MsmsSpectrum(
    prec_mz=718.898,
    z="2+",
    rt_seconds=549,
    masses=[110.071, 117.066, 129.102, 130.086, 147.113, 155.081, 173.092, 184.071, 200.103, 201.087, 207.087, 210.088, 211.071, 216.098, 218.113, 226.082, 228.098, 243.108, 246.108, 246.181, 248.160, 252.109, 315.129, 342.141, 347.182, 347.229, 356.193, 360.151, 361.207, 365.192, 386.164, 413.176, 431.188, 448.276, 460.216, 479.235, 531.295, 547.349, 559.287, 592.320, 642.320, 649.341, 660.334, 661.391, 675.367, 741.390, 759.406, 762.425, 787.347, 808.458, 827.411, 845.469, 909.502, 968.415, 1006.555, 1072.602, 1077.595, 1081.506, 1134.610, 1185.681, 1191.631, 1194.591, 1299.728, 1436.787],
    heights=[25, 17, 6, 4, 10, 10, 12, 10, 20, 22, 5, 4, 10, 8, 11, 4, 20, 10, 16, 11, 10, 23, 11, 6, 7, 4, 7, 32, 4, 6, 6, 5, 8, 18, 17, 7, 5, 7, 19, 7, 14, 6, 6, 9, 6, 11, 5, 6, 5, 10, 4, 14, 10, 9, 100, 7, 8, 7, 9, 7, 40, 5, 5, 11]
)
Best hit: HNINIGITNVDVK, 99%
Modifications: none
Calculated mass: 1435.7783 Da
Explained intensity: 23%
Backbone bonds with an ion: 10 of 12
Order not shown by the fragments: T8-V10
Annotated peaks:
110.071,immonium H
129.102,y1-H2O
130.086,y1-NH3
147.113,y1
246.181,y2
252.109,b2
347.182,b3-H2O
361.207,y3
365.192,b3
479.235,b4
592.320,b5
649.341,b6
675.367,y6
762.425,b7
845.469,y8
1072.602,y10
1185.681,y11
1299.728,y12
1436.787,precursor

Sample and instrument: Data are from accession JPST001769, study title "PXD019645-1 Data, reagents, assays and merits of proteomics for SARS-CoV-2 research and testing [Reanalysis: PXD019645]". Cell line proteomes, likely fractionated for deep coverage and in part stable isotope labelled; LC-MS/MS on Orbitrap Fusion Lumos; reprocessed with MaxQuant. Digestion protease: trypsin. The instrument used was Orbitrap Fusion Lumos.